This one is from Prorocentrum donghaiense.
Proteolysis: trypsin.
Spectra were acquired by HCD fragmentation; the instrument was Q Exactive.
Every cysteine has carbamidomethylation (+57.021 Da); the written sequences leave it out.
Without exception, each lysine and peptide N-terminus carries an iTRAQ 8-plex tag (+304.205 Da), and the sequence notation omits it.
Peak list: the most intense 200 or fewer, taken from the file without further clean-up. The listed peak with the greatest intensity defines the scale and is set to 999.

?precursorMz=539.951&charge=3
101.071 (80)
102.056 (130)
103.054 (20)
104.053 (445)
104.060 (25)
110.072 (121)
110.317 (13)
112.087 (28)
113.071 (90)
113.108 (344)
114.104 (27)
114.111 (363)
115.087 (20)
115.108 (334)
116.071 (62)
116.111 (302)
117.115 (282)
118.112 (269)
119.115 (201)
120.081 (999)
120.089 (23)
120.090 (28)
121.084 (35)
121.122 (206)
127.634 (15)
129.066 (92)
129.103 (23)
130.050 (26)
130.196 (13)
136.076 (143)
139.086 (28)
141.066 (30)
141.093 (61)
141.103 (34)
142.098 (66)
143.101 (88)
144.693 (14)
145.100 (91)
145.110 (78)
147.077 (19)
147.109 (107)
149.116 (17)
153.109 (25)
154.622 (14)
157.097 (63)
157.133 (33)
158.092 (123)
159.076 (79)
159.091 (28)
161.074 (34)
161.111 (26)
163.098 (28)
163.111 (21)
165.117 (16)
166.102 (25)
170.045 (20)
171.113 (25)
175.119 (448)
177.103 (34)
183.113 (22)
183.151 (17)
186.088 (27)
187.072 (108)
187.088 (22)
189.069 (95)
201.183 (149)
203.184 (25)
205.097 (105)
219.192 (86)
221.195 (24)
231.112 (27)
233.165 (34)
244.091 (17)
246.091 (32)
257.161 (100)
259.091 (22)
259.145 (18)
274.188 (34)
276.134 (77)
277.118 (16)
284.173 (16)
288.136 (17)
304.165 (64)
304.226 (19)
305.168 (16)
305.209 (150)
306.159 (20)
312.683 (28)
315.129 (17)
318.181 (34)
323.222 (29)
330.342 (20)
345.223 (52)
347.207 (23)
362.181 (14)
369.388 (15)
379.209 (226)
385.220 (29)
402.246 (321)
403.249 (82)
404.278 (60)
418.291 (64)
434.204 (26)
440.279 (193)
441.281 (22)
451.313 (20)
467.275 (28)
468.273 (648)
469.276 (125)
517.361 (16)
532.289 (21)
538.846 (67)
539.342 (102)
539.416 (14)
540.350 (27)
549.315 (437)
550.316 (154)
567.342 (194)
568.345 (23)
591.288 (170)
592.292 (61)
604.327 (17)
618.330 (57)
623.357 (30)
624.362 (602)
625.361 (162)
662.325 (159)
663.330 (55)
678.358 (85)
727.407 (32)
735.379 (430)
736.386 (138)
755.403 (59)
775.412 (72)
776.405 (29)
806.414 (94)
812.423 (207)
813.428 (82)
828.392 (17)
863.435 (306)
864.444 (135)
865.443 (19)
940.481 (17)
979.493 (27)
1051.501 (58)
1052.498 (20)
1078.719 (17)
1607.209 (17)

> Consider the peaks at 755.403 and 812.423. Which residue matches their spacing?
For a gap of 57.020, the match is glycine (G), with residue mass 57.021.

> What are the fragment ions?
101.071 = int GA-CO; 102.056 = immonium E; 104.053 = immonium M; 112.087 = immonium R-NH3; 113.108 = reporter; 114.104 = reporter; 114.111 = reporter; 115.108 = reporter; 116.111 = reporter; 117.115 = reporter; 118.112 = reporter; 119.115 = reporter; 121.122 = reporter; 129.066 = int GA; 129.103 = int VG-CO; 136.076 = immonium Y; 157.097 = int VG; 158.092 = y1-NH3+; 159.076 = int GE-CO; 161.074 = int GM-CO; 171.113 = int AV; 175.119 = y1+; 177.103 = int FG-CO; 186.088 = int GAG; 187.072 = int GE; 189.069 = int GM; 205.097 = int FG; 246.091 = int GMG; 257.161 = y2-NH3+; 274.188 = y2+; 276.134 = int FGA; 277.118 = int EF; 288.136 = int VGM; 305.209 = tag ion; 315.129 = int GAGE; 345.223 = y3+; 385.220 = y4-NH3+; 402.246 = y4+; 403.249 = y4+ isotope; 440.279 = a1+; 441.281 = a1+ isotope; 468.273 = b1+; 469.276 = b1+ isotope; 532.289 = y5-NH3+; 549.315 = y5+; 550.316 = y5+ isotope; 567.342 = b2+; 568.345 = b2+ isotope; 624.362 = b3+; 625.361 = b3+ isotope; 678.358 = y6+; 727.407 = a4+; 735.379 = y7+; 736.386 = y7+ isotope; 755.403 = b4+; 806.414 = y8+; 812.423 = b5+; 813.428 = b5+ isotope; 863.435 = y9+; 864.444 = y9+ isotope; 865.443 = y9+ 2nd isotope; 940.481 = b7+; 1051.501 = y11+; 1052.498 = y11+ isotope

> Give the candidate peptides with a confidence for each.
YVGMGAGEFGAVR (confidence 99%)

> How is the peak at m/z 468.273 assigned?
That's b1+ at m/z 468.273, in other words the first residue (Y), charge 1+.

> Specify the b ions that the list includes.
b1, b2, b3, b4, b5 and b7.

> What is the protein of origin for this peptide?
PH domain-containing protein (PCOR1329_LOCUS63556, A0ABN9W2W7, Prorocentrum cordatum), residues 324 to 336; number of other genes with the same peptide: 15.